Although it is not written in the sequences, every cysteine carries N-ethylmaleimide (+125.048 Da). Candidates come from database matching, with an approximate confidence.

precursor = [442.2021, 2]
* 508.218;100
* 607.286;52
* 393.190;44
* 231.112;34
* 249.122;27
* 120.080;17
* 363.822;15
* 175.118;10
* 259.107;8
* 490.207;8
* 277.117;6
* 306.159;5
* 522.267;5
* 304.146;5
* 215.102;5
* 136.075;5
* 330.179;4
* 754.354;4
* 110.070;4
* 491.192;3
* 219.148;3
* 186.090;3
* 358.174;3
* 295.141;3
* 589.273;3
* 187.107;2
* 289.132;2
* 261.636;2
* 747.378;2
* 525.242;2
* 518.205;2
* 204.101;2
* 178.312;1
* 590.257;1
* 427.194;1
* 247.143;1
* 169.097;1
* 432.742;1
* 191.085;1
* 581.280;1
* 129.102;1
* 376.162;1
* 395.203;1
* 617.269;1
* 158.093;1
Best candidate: EFVDSMR (prob. 99%)
Monoisotopic mass: 882.3906 Da
Intensity explained: 78%
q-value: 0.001
Stretches of unproven order: none
Peaks accounted for: 120.080 -> Imm-F, 158.093 -> y1-NH3, 175.118 -> y1, 187.107 -> internal VD-CO, 215.102 -> internal VD, 219.148 -> internal FV-CO, 247.143 -> internal FV, 249.122 -> a2, 259.107 -> b2-H2O, 277.117 -> b2, 289.132 -> y2-NH3, 295.141 -> y5-H2O++, 304.146 -> y5++, 306.159 -> y2, 358.174 -> b3-H2O, 376.162 -> y3-NH3, 393.190 -> y3, 490.207 -> y4-H2O, 491.192 -> y4-NH3, 508.218 -> y4, 589.273 -> y5-H2O, 590.257 -> y5-NH3, 607.286 -> y5, 754.354 -> y6

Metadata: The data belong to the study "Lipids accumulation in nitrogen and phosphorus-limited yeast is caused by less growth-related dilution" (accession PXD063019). Organisms in this study: Yarrowia lipolytica and Rhodotorula toruloides. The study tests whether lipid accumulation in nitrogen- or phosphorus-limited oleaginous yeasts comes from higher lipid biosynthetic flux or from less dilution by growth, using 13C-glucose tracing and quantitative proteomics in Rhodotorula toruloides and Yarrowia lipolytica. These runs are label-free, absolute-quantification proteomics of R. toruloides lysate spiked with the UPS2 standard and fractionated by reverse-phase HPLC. Recorded for this sample: strain: IFO0880; material: cells; method: label-free data-dependent acquisition, Orbitrap Fusion Lumos. Cleaved with trypsin. Ions fragmented via HCD.